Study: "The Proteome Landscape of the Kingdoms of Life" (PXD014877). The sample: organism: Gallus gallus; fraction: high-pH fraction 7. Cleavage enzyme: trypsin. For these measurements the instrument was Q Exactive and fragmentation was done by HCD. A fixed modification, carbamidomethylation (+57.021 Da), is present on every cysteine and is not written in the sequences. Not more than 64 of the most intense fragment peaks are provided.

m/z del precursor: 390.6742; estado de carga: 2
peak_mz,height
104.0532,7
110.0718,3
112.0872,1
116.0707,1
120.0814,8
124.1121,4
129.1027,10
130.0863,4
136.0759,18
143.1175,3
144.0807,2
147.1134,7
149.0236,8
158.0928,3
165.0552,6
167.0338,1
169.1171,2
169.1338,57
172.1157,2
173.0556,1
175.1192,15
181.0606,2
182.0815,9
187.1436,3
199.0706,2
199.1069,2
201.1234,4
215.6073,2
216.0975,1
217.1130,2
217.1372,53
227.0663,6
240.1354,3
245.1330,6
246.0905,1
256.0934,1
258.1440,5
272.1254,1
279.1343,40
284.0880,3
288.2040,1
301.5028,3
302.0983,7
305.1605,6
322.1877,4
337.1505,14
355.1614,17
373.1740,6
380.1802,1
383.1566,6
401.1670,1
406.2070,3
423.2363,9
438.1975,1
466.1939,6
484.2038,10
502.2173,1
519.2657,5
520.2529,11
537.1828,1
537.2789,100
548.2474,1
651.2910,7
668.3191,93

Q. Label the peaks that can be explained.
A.
- y1 +Y, 182.0815
- y2 +P, 279.1343
- y3 +T, 380.1802
- b3 +EDG, 302.0983
- b4 +V, 401.1670
- b5 +T, 502.2173
- b2-18, 227.0663
- b3-18, 284.0880
- b4-18, 383.1566
- b5-18, 484.2038
- a4, 373.1740
- immonium Y, 136.0759

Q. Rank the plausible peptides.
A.
1) EDGVTPY (confident)

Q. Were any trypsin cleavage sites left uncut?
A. None.

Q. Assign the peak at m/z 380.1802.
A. m/z 380.1802 is labelled y3, which refers to the last 3 residues (TPY), charge 1+.

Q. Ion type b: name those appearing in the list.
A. b3, b4 and b5.

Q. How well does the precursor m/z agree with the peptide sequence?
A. Against the calculated m/z of 390.6742, the error is +0.1 ppm.